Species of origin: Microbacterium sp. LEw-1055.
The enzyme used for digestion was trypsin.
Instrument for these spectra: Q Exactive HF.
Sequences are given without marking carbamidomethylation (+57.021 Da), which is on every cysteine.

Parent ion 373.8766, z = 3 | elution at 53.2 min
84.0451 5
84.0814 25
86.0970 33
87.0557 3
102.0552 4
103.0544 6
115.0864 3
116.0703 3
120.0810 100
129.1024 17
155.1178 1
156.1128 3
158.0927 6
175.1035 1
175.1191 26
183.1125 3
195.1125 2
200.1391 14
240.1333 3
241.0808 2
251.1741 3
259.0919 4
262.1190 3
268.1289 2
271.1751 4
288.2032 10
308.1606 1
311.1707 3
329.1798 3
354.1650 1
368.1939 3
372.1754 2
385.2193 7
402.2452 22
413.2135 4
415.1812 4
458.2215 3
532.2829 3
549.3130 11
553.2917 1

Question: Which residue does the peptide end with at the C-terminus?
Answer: Arginine (R)

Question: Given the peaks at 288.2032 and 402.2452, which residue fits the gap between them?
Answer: Gap 114.0420: asparagine (N), residue mass 114.0429.

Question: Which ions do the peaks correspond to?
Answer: 84.0451 = immonium E-H2O, 84.0814 = immonium K-NH3, 86.0970 = immonium L/I, 87.0557 = immonium N, 102.0552 = immonium E, 120.0810 = immonium F, 158.0927 = y1-NH3, 175.1191 = y1, 183.1125 = b2-NH3, 200.1391 = b2, 241.0808 = EE-H2O internal, 259.0919 = EE internal, 262.1190 = FN internal, 271.1751 = y2-NH3, 288.2032 = y2, 311.1707 = b3-H2O, 329.1798 = b3, 354.1650 = EEL-H2O internal, 368.1939 = prec-NH3 3+, 372.1754 = EEL internal, 385.2193 = y3-NH3, 402.2452 = y3, 458.2215 = b4, 532.2829 = y4-NH3, 549.3130 = y4, 553.2917 = b5-H2O

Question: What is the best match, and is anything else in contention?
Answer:
* AKEELFNLR: 99%